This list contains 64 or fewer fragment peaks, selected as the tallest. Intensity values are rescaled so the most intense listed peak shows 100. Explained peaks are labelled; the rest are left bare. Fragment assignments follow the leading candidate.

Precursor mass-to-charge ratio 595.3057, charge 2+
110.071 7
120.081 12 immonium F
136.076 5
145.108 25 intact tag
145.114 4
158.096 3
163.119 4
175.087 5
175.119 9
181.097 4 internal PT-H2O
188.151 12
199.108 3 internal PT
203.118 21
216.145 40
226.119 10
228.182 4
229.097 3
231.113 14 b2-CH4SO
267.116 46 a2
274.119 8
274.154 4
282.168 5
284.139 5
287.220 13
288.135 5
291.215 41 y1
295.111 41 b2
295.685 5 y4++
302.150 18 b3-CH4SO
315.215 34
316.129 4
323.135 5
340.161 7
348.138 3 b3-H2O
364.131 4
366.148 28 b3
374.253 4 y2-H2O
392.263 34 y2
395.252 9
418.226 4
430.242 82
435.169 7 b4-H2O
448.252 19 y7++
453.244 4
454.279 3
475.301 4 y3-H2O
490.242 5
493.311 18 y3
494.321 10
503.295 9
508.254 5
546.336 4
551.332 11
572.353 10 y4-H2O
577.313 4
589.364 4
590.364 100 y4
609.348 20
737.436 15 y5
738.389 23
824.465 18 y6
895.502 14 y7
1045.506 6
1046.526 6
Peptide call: M(ox)FASFPTTK(itraq4) (near certain, 99%)
Chemical formula: C52[13C]3H84N11[15N]O15S
Backbone bonds with an ion: 7 of 8
Precursor neutral mass: 1188.597 Da

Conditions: Biological source: Mus musculus. The sample: material: sperm; itraq mix: Cmtm4 knockout and wild type. Peptides were generated by digestion with trypsin. Note that the instrument was Q Exactive.